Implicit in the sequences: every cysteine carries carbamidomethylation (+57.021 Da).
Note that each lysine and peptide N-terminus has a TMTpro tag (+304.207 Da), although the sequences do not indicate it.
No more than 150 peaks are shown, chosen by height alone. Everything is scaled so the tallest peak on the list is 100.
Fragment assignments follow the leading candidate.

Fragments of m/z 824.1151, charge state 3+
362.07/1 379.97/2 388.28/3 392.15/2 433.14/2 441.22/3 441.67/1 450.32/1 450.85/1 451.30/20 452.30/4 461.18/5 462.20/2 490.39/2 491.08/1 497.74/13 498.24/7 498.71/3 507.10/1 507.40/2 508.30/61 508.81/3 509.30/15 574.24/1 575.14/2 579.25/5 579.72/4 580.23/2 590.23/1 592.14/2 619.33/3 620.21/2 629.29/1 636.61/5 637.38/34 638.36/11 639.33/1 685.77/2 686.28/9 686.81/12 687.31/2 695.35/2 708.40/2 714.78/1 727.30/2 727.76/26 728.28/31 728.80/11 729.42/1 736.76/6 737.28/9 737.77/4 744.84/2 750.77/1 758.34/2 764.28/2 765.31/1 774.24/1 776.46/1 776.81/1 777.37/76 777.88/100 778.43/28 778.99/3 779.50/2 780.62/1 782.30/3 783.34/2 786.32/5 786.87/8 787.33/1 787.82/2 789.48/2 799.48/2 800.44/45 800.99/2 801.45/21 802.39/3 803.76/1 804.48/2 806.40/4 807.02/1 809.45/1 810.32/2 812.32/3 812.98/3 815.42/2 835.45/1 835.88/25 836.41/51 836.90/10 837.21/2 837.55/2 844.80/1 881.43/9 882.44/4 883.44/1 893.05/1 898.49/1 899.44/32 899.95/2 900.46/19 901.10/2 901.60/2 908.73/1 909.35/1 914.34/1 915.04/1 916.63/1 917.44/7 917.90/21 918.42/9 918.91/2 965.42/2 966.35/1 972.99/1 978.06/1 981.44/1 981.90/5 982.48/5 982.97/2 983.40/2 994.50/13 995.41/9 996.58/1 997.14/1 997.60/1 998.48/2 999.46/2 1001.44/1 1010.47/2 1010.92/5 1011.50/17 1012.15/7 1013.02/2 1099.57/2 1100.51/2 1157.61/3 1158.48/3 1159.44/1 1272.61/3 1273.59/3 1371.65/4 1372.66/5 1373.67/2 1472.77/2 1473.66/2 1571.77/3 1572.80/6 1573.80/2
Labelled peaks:
* 451.30 = y1
* 508.30 = y2
* 637.38 = y3
* 800.44 = y4
* 899.44 = y5
* 998.48 = y6
* 1099.57 = y7
* 881.43 = b5
* 994.50 = b6
* 497.74 = b6^2
* 1157.61 = b7
* 1272.61 = b8
* 1371.65 = b9
* 686.81 = b9^2
* 737.28 = b10^2
* 1571.77 = b11
* 836.41 = b12^2
* 917.90 = b13^2
* 619.33 = y3-H2O
* 1572.80 = y11-NH3
* 727.76 = b10-H2O^2
* 777.88 = b11-H2O^2
* 452.30 = y1 iso1
* 620.21 = y3-H2O iso1
* 638.36 = y3 iso1
* 995.41 = b6 iso1
* 1100.51 = y7 iso1
* 1158.48 = b7 iso1
* 1273.59 = b8 iso1
* 1573.80 = y11-NH3 iso1
Suggested sequence: NYLDAIYDVTVVYEGK - 99%
Calculated mass: 2469.3288 Da; Cleavages seen: 11 of 15; Protein match: 1-acyl-sn-glycerol-3-phosphate acyltransferase epsilon (AGPAT5, Q9NUQ2); Location: 220-235; Protein's organism: Homo sapiens; Order not shown by the fragments: N1-A5

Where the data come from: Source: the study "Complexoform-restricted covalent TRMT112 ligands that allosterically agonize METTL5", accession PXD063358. Organism(s): Homo sapiens. Recorded for this sample: strain: Ramos; material: cells; extract: streptavidin enrichment of probe-labelled proteins (protein-directed ABPP); method: TMT multiplex, MS3, Orbitrap; multiplexed conditions: DMSO or competitors FWG-1A, FWG-1B, FWG-2A, FWG-2B (50 µM, 3 h) followed by alkyne probes FWG-3A, FWG-3B, FWG-4A, FWG-4B (10 µM, 1 h); fraction: 08. enzyme=trypsin. Fragmentation was carried out by CID. Low-resolution MS/MS; allow 0.5 m/z on fragment masses.